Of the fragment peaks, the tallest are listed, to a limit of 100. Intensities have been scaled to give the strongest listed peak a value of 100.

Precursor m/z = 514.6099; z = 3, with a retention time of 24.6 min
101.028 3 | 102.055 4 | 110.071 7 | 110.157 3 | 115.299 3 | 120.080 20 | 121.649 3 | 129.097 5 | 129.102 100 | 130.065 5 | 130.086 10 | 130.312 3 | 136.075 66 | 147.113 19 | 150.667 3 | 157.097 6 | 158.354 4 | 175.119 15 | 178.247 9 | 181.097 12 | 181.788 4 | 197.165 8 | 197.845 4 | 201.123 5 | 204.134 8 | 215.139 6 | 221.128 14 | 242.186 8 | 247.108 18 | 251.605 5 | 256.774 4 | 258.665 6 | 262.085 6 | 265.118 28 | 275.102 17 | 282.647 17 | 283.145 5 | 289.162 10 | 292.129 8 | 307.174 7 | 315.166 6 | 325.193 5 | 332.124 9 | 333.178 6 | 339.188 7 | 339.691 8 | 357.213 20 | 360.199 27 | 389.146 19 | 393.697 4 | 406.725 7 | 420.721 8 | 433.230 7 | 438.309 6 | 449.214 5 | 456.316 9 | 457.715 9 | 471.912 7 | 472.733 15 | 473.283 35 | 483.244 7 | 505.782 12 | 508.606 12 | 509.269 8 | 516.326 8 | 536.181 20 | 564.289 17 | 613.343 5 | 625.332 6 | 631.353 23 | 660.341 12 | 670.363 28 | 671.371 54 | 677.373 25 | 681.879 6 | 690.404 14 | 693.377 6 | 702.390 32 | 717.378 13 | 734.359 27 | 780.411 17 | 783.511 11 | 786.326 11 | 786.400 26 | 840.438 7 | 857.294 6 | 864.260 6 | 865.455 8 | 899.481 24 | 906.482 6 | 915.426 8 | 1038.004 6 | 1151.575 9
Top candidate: (ac)-HRVELYADNVRK, 75%
Measured neutral mass: 1540.808 Da
Ion assignments: {"129.102": "y1-H2O", "136.075": "imm(Y)", "702.390": "y6", "677.373": "b5", "631.353": "y5", "147.113": "y1", "282.647": "b4^2+", "564.289": "b4", "508.606": "prec-H2O^3+", "660.341": "b5-NH3", "130.086": "y1-NH3", "516.326": "y4", "420.721": "b6^2+", "865.455": "y7", "840.438": "b6", "110.071": "imm(H)", "307.174": "y5-H2O^2+", "339.188": "b5^2+", "433.230": "y7^2+", "681.879": "y11^2+", "258.665": "y4^2+", "613.343": "y5-H2O", "102.055": "imm(E)"}

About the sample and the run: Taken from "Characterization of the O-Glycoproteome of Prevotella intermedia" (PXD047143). Sampled organism(s): Prevotella intermedia ATCC 25611 = DSM 20706. enzyme=trypsin. Spectra from Orbitrap Fusion Lumos.